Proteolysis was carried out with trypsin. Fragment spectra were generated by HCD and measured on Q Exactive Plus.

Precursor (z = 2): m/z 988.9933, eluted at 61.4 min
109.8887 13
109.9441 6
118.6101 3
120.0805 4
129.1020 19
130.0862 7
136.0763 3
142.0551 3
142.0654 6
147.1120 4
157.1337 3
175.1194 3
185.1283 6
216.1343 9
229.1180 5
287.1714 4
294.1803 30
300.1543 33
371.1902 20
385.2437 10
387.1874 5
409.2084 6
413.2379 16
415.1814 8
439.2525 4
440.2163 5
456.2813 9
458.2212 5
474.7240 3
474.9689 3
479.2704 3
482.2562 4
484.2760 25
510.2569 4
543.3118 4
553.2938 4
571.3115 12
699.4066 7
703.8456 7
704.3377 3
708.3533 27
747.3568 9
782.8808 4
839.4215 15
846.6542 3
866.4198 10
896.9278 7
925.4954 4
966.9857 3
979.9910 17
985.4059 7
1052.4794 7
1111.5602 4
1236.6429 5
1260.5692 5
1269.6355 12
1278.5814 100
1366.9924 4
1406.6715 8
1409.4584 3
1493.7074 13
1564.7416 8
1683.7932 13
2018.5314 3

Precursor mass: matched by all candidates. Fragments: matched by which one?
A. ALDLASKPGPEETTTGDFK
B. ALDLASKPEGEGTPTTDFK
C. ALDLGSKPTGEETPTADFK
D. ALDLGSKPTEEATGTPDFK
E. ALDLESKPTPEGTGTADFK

Option B.

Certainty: 99%
Ion assignments: imm F 120.0805; y1-H2O 129.1020; y1-NH3 130.0862; y1 147.1120; a2 157.1337; b2 185.1283; SK internal 216.1343; LD internal 229.1180; ASK internal 287.1714; y2 294.1803; b3 300.1543; a4 385.2437; DLAS internal 387.1874; y3 409.2084; b4 413.2379; PTTD internal 415.1814; a5 456.2813; b5 484.2760; y4 510.2569; a6 543.3118; b6-H2O 553.2938; b6 571.3115; b7 699.4066; y13^2 703.8456; y6 708.3533; y14^2 747.3568; y15^2 782.8808; y16^2 839.4215; y8 866.4198; y17^2 896.9278; b9 925.4954; precursor-H2O^2 979.9910; y10 1052.4794; b11 1111.5602; y12-H2O 1260.5692; b13 1269.6355; y12 1278.5814; y13 1406.6715; y14 1493.7074; y15 1564.7416; b17 1683.7932